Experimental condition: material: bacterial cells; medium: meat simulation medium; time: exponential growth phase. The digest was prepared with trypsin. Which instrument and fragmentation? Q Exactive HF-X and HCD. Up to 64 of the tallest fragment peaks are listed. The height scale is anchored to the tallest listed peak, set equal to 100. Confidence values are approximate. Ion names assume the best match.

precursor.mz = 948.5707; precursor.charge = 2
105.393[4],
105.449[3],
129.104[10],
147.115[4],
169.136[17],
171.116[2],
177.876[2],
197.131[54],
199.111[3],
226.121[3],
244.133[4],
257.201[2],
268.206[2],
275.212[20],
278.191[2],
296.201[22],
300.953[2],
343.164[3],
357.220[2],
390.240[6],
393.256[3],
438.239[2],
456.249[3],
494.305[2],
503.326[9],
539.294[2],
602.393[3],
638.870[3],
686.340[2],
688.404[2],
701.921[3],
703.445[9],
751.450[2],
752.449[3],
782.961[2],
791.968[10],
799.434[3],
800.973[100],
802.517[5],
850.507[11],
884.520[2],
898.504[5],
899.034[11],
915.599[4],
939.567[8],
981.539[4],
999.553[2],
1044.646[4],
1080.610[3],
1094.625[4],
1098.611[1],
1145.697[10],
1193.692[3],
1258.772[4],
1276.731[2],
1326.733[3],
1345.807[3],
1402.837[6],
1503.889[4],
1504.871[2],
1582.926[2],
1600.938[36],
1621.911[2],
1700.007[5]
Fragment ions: y(1) (147.115); y(2) (275.212); y(3) (390.240); y(4) (503.326); y(5) (602.393); y(6) (703.445); y(7) (802.517); y(8) (915.599); y(9) (1044.646); y(10) (1145.697); y(11) (1258.772); y(12) (1345.807); y(13) (1402.837); y(13)^2 (701.921); y(14) (1503.889); y(14)^2 (752.449); y(15) (1600.938); y(15)^2 (800.973); y(16) (1700.007); y(16)^2 (850.507); y(17)^2 (899.034); b(2) (197.131); b(3) (296.201); b(4) (393.256); b(5) (494.305); b(8) (751.450); b(10) (981.539); b(11) (1094.625); b(12) (1193.692); y(1)-H2O (129.104); y(2)-H2O (257.201); y(15)-H2O (1582.926); y(15)-H2O^2 (791.968); b(3)-H2O (278.191); b(13)-H2O (1276.731); a(2) (169.136); a(3) (268.206); precursor-H2O^2 (939.567); PT-CO internal (171.116); PT internal (199.111); DK internal (244.133); PTGS internal (343.164); LDK internal (357.220); PTGSL internal (456.249); PVPTGS internal (539.294)
Likeliest peptide: VPVPTGSLTELVTVLDKK
Match probability: 99%
Mods: none | Chemical formula: C86H150N20O27 | Mass error: +15.2 ppm | Share of listed intensity explained: 90% | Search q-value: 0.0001 | Observed mass: 1895.127 Da | Residues the ladder does not order: none